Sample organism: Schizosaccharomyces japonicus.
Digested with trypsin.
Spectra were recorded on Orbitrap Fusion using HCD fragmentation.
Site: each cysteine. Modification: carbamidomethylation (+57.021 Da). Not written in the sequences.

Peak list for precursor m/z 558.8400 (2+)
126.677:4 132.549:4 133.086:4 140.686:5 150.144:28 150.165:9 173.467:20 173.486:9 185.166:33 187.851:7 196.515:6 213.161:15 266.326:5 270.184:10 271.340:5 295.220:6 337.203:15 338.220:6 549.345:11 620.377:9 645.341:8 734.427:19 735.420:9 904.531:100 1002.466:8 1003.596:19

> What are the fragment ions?
mz,ion
185.166,a2
213.161,b2
270.184,b3
549.345,y5
620.377,y6
734.427,y7
904.531,y9
1003.596,y10

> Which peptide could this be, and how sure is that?
IVGLNAAAFLK
Conf.: 99%
Alternatives: none

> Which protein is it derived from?
rRNA 2'-O-methyltransferase fibrillarin (fib1, B6JX17), residues 227 to 237.

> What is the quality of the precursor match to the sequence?
Calculation gives m/z 558.8424, hence an error of -4.3 ppm.

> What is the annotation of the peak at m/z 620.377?
The ion at m/z 620.377 is y6, corresponding to the last 6 residues (AAAFLK), charge 1+.